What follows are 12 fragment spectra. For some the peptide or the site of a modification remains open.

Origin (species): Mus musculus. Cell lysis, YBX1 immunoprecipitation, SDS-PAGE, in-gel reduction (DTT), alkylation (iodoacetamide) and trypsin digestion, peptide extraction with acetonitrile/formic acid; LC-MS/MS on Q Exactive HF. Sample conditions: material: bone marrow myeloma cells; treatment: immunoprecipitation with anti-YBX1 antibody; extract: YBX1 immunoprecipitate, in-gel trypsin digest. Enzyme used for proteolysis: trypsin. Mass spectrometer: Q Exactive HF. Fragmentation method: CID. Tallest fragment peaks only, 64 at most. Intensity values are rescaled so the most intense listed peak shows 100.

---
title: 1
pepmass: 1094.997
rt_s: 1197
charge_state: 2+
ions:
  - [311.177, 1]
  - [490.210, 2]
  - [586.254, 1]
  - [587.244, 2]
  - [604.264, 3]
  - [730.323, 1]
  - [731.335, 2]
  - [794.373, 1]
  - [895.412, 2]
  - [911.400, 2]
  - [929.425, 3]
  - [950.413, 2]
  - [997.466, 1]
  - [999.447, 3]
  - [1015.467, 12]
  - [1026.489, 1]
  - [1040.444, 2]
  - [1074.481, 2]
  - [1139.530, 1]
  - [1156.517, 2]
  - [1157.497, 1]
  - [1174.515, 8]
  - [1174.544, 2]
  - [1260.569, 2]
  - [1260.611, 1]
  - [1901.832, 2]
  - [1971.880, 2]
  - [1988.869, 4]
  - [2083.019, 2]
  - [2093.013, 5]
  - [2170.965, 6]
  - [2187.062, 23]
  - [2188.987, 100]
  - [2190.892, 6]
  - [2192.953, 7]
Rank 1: SLSN[+0.9840]SNPDISGTPTSPDDEVR
Probability correct: 85%
Calculated monoisotopic mass: 2187.9768 Da
Taxon: Mus musculus
Residues the ladder does not order: S1-L2, N4-S5, P7-I9, S10-T12, P13-S15, P16-R21
Fragment annotation: [(2188.99, "precursor"), (1015.47, "y(9)"), (1174.52, "b(12)"), (1988.87, "y(19)"), (929.43, "b(9)"), (604.26, "b(6)"), (911.40, "b(9)-H2O"), (1260.57, "y(12)"), (1901.83, "y(18)"), (1156.52, "b(12)-H2O"), (1971.88, "y(19)-NH3"), (490.21, "b(5)"), (1157.50, "b(12)-NH3"), (730.32, "y(6)"), (586.25, "b(6)-H2O"), (997.47, "y(9)-H2O")]

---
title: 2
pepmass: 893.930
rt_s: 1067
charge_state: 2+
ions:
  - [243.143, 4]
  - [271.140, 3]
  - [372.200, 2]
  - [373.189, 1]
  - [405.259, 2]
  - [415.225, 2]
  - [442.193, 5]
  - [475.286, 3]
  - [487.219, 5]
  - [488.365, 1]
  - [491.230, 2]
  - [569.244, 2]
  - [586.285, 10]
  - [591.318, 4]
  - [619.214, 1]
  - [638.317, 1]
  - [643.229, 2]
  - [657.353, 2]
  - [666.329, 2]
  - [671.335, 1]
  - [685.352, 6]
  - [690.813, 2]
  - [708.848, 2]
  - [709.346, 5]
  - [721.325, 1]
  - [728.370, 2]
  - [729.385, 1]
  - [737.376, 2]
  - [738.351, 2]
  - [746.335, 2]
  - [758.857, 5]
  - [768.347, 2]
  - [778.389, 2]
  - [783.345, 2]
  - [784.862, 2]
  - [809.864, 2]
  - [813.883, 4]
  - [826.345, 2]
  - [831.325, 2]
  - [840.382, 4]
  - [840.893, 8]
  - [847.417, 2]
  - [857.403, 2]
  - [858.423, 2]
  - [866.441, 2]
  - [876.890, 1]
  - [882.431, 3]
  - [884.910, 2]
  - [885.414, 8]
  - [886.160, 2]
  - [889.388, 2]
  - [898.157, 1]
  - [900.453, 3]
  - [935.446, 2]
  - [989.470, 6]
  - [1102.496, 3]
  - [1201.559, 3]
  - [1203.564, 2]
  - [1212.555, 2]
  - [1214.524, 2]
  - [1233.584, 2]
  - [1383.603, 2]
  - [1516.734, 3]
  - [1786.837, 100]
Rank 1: [+57.0215]-NVTDVVNTC[+57.0215]HDAGISK
Probability correct: 40%
Fragment annotation: [(1786.84, "precursor"), (586.29, "b(5)"), (885.41, "precursor-NH3++"), (685.35, "b(6)"), (758.86, "y(14)++"), (487.22, "b(4)"), (243.14, "a(2)"), (900.45, "b(8)"), (1102.50, "y(10)"), (271.14, "b(2)"), (882.43, "b(8)-H2O"), (1516.73, "y(14)"), (1201.56, "y(11)"), (475.29, "y(5)"), (768.35, "b(14)-H2O++"), (884.91, "precursor-H2O++"), (657.35, "a(6)"), (1383.60, "b(12)")]

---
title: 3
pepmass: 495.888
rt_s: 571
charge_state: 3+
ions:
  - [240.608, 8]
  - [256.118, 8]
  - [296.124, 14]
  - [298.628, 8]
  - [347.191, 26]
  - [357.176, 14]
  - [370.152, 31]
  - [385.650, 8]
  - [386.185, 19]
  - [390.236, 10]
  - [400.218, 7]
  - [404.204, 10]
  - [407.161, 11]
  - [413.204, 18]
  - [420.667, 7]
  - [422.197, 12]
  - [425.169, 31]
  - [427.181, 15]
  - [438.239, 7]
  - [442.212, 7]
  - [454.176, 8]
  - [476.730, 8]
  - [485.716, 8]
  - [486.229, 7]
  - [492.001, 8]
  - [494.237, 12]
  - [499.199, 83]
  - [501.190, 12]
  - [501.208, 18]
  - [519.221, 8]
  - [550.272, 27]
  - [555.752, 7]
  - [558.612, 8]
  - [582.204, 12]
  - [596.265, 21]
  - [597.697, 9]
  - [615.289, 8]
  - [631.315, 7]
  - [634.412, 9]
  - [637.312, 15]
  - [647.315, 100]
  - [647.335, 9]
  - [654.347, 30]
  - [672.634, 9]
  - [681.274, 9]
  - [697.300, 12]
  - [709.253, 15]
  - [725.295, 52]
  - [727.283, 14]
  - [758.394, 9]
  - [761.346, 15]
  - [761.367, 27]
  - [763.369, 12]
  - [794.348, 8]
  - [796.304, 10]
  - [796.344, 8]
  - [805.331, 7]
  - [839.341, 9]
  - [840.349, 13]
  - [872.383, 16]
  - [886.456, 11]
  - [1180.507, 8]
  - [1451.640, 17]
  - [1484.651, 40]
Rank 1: QVC[+57.0215]E[-18.0106]PENPC[+57.0215]KDK
Probability correct: 35%
Fragment annotation: [(647.32, "y(5)"), (499.20, "b(4)"), (725.30, "b(6)"), (370.15, "b(3)-H2O"), (550.27, "y(4)"), (761.37, "y(6)"), (386.19, "int PC[+57.0215]K"), (872.38, "y(7)-H2O"), (494.24, "y(8)++"), (697.30, "a(6)"), (390.24, "y(3)"), (839.34, "b(7)"), (485.72, "y(8)-NH3++")]

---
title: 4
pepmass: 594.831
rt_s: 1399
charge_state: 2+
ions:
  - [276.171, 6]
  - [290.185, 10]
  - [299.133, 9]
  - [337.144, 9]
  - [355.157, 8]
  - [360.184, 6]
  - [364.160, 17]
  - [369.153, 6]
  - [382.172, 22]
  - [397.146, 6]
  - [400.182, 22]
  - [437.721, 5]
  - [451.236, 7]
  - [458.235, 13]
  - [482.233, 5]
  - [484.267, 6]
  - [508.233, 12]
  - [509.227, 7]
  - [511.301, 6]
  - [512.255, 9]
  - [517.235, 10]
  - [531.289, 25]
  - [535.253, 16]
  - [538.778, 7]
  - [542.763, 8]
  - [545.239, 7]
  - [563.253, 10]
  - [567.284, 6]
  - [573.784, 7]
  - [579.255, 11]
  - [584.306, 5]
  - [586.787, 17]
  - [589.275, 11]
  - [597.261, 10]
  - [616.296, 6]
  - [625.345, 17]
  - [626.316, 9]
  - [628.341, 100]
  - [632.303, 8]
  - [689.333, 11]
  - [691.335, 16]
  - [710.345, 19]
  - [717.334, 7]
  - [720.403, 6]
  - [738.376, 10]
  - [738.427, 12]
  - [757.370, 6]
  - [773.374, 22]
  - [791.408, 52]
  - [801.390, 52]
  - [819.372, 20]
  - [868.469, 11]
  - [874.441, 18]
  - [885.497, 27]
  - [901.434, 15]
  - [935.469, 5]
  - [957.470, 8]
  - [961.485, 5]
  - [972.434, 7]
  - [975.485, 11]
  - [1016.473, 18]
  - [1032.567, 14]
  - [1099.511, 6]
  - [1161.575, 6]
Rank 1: [+57.0215]-VFFINHNIK
Probability correct: 40%
Fragment annotation: [(885.50, "y(7)"), (625.35, "y(5)"), (1032.57, "y(8)"), (738.43, "y(6)"), (868.47, "y(7)-NH3"), (451.24, "b(3)"), (276.17, "a(2)"), (511.30, "y(4)")]

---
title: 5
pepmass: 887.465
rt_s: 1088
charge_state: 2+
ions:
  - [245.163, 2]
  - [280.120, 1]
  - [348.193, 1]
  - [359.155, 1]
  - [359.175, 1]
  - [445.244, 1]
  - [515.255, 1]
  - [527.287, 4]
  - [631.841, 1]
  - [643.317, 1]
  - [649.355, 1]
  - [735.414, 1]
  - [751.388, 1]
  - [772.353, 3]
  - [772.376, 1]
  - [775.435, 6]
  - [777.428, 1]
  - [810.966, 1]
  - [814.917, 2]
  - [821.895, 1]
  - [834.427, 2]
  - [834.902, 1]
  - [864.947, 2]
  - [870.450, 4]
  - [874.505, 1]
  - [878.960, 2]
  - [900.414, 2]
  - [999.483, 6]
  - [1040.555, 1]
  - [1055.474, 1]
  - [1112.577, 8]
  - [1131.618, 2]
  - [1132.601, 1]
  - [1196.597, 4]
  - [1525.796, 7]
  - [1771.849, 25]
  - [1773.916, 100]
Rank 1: TFVEK[+57.0215]LVQEQGSHSK
Probability correct: 65%
Alternative assignments: TFVE[+57.0215]KLVQEQGSHSK (prob. 10%)
Positional isomers that this scan does not fully resolve.
Fragment annotation (first sequence): [(1773.92, "precursor"), (1112.58, "y(10)"), (1525.80, "y(13)"), (775.44, "b(6)"), (999.48, "y(9)"), (772.35, "y(7)"), (900.41, "y(8)"), (878.96, "precursor-NH3++"), (1131.62, "b(9)"), (515.26, "y(5)"), (649.36, "y(11)++"), (643.32, "y(6)"), (348.19, "b(3)"), (874.51, "b(7)")]

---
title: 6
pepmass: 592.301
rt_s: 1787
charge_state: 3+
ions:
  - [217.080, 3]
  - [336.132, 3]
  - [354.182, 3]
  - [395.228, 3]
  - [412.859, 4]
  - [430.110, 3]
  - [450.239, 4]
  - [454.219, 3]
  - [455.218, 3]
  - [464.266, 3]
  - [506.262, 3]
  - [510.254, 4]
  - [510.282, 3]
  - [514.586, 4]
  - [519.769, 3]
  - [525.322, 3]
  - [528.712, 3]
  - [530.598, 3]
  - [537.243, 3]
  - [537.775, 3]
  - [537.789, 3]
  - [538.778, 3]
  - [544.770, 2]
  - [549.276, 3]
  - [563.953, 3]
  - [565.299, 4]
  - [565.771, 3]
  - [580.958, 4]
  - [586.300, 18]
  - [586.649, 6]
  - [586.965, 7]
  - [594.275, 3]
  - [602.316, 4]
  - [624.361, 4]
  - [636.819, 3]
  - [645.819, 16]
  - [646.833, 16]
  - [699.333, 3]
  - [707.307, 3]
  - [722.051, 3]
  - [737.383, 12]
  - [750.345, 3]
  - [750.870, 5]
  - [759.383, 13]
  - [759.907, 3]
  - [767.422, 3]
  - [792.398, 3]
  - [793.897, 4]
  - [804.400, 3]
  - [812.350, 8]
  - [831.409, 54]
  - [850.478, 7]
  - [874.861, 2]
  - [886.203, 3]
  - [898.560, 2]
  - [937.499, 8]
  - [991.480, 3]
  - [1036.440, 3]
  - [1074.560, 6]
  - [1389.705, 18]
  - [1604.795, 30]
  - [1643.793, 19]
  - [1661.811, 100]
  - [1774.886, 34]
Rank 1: IGSQVSEHSIVQDFTK
Probability correct: 99%
Calculated monoisotopic mass: 1773.8897 Da
Taxon: Mus musculus
Termini: one end was not made by the enzyme
Residues the ladder does not order: S6-E7, S9-I10, V11-Q12, F14-K16
Fragment annotation: [(1661.81, "y(15)"), (831.41, "y(15)++"), (1774.89, "precursor"), (1604.80, "y(14)"), (1643.79, "y(15)-H2O"), (1389.71, "y(12)"), (586.30, "precursor-H2O+++"), (645.82, "y(11)++"), (759.38, "y(13)++"), (737.38, "y(6)"), (937.50, "y(8)"), (1074.56, "y(9)"), (750.87, "y(13)-NH3++"), (510.25, "y(4)"), (793.90, "y(14)-H2O++"), (519.77, "b(10)++"), (636.82, "y(11)-H2O++"), (537.79, "y(9)++"), (395.23, "y(3)"), (454.22, "b(9)-H2O++"), (217.08, "int SE")]

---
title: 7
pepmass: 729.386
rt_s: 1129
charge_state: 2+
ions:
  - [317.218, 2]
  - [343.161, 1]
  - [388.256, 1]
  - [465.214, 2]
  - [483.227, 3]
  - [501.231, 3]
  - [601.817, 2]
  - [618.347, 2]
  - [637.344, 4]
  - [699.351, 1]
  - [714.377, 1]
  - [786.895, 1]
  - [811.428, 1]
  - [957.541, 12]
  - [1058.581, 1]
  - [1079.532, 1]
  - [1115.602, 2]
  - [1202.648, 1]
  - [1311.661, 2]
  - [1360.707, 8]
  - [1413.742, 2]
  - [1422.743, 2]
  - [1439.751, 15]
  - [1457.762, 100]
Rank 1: PSASGTPNKETAGLK
Probability correct: 99%
Calculated monoisotopic mass: 1456.7522 Da
Taxon: Mus musculus
Termini: one end was not made by the enzyme
Residues the ladder does not order: P7-K9, E10-T11, G13-L14
Fragment annotation: [(1457.76, "precursor"), (957.54, "y(9)"), (1360.71, "y(14)"), (637.34, "y(13)++"), (483.23, "b(6)-H2O"), (501.23, "b(6)"), (1311.66, "b(14)"), (618.35, "y(6)"), (317.22, "y(3)"), (601.82, "y(12)++"), (1115.60, "y(11)"), (343.16, "b(4)"), (1202.65, "y(12)"), (388.26, "y(4)"), (1058.58, "y(10)")]

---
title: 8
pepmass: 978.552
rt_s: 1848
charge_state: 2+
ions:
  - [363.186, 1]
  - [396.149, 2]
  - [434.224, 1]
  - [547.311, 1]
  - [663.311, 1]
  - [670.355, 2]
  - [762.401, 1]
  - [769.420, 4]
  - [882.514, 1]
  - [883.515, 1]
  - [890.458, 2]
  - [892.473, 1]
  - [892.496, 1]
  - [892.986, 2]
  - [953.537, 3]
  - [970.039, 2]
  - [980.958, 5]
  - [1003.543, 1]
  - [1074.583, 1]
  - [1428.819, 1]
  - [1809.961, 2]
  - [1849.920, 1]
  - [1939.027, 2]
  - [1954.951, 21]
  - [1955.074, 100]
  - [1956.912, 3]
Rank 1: [+57.0215]-NLEKQVLALQSQLADTK
Probability correct: 25%
Alternative assignments: NLEK[+57.0215]QVLALQSQLADTK (prob. 10%); NLE[+57.0215]KQVLALQSQLADTK (prob. 5%)
Positional isomers that this scan does not fully resolve.
Fragment annotation (first sequence): [(769.42, "b(6)"), (953.54, "b(8)"), (970.04, "precursor-NH3++"), (670.36, "b(5)"), (890.46, "y(8)"), (1809.96, "b(16)"), (1003.54, "y(9)"), (762.40, "y(7)"), (363.19, "y(3)"), (1074.58, "y(10)"), (883.52, "b(7) isotope"), (434.22, "y(4)"), (882.51, "b(7)"), (547.31, "y(5)")]

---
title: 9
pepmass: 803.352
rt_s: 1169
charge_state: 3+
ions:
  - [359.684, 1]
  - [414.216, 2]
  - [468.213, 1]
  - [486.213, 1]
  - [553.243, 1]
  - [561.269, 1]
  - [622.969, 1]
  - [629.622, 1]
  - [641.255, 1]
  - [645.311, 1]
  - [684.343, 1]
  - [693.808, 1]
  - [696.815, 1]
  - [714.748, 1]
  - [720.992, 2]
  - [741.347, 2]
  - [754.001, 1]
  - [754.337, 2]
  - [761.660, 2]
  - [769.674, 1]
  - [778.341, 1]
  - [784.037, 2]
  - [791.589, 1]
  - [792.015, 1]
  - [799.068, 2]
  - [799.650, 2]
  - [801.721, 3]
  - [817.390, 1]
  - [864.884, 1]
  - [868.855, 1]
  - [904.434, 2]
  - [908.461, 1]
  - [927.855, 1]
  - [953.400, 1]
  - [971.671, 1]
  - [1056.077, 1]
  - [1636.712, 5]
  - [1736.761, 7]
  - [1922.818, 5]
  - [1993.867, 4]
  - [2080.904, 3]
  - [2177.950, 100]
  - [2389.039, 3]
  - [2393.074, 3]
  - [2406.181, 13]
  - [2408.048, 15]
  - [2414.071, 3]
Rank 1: TEPSAWTQDTGDTNAN[+0.9840]GKDWGR
Probability correct: 85%
Calculated monoisotopic mass: 2407.0313 Da
Taxon: Mus musculus
Residues the ladder does not order: T7-Q8, T10-N14, A15-N16, G17-R22
Fragment annotation: [(2177.95, "y(20)"), (2408.05, "precursor"), (1736.76, "y(16)"), (1922.82, "y(17)"), (1993.87, "y(18)"), (2080.90, "y(19)"), (754.34, "y(14)++"), (904.43, "y(8)"), (359.68, "y(6)++"), (696.82, "y(13)++"), (769.67, "y(21)+++"), (486.21, "b(5)"), (468.21, "b(5)-H2O"), (953.40, "y(17)-NH3++")]

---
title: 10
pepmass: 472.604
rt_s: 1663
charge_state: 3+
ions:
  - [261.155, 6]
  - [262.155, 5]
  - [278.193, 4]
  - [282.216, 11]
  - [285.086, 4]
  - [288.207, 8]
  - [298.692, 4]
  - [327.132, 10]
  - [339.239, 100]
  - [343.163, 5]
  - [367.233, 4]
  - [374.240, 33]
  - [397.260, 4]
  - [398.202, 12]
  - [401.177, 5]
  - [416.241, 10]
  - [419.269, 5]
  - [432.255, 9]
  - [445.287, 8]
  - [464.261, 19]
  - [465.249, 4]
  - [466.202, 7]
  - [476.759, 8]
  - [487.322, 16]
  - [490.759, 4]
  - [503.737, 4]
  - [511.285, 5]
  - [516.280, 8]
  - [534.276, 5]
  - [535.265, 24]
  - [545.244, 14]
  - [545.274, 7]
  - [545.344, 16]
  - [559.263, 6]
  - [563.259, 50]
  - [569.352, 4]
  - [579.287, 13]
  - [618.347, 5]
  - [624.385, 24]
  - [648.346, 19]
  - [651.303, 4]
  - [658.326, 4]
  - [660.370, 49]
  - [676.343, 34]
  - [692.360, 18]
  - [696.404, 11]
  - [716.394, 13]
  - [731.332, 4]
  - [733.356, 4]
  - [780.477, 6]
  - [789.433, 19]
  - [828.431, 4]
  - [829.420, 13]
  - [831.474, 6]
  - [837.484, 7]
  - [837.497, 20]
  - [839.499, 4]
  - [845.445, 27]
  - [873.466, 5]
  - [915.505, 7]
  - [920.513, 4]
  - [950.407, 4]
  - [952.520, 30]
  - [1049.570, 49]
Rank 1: GLT[-18.0106]IPDGGVHIIGGK
Probability correct: 85%
Calculated monoisotopic mass: 1414.7932 Da
Residues the ladder does not order: G1-I4, G8-V9, G13-K15
Fragment annotation: [(339.24, "a(4)"), (563.26, "int PDGGVH"), (1049.57, "y(11)"), (374.24, "y(4)"), (952.52, "y(10)"), (624.39, "y(6)"), (837.50, "y(9)"), (487.32, "y(5)"), (327.13, "int PDGG"), (476.76, "y(10)++"), (516.28, "y(11)-H2O++"), (261.16, "y(3)"), (780.48, "y(8)"), (465.25, "b(10)++"), (367.23, "b(4)")]

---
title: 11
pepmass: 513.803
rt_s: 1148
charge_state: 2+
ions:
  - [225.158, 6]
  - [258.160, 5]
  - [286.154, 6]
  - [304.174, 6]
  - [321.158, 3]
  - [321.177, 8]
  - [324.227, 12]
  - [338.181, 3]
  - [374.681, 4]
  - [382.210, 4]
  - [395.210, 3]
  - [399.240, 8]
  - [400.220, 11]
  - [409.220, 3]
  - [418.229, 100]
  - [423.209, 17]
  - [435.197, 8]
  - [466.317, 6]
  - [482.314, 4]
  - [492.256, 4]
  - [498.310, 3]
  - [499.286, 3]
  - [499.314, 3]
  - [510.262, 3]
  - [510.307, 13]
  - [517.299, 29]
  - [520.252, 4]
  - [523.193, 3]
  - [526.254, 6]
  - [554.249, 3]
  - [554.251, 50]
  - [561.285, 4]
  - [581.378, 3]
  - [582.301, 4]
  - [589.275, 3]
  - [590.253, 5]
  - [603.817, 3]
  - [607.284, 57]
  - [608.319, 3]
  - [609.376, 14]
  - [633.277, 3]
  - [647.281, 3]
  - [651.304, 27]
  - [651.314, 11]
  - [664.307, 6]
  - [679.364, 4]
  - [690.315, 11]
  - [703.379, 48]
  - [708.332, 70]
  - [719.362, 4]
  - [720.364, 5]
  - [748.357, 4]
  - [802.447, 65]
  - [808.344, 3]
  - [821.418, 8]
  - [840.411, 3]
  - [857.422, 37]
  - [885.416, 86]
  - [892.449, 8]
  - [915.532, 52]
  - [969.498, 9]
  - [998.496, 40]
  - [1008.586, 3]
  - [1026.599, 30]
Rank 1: no peptide assigned

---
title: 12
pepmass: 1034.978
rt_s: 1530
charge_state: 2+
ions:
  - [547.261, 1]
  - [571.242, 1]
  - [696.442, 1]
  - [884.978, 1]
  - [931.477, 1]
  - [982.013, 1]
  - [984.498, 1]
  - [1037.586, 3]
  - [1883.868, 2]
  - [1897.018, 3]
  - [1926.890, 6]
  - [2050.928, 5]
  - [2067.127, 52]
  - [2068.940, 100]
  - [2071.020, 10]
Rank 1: GQAQDTQASHAEANQQQTR
Probability correct: 45%
Fragment annotation: [(2068.94, "precursor"), (1883.87, "y(17)")]